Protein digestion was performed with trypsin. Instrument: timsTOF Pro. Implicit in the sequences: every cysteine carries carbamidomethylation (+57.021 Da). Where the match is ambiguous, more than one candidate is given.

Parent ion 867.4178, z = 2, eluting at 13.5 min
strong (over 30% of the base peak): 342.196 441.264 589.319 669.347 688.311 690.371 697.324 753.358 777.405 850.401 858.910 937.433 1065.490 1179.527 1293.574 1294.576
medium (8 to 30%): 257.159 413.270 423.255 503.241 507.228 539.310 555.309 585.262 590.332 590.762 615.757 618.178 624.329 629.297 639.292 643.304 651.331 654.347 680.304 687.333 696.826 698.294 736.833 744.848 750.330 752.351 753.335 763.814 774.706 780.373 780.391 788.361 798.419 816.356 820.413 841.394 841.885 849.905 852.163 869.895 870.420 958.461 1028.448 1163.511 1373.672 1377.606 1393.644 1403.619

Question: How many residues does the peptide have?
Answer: The peptide has 15 residues.

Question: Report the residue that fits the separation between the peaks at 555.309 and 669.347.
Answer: The gap amounts to 114.038; the matching residue is asparagine (N) at residue mass 114.043.

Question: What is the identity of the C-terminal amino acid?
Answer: Lysine (K).

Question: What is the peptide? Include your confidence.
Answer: EVIVNNQCSTNSLQK [99%]

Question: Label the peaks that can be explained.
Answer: y5 = 589.32, y6 = 690.37, y7 = 777.41, y8 = 937.43, y9 = 1065.49, y10 = 1179.53, y11 = 1293.57, y12^2 = 696.83, y13^2 = 753.36, b3 = 342.20, b4 = 441.26, b5 = 555.31, b6 = 669.35, y2-H2O = 257.16, y12-NH3^2 = 688.31, y13-NH3^2 = 744.85, b4-H2O = 423.26, b6-H2O = 651.33, b7-NH3 = 780.39, a4 = 413.27, p-NH3^2 = 858.91, y11 M+1 = 1294.58

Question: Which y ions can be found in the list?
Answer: y5, y6, y7, y8, y9, y10, y11, y12 and y13.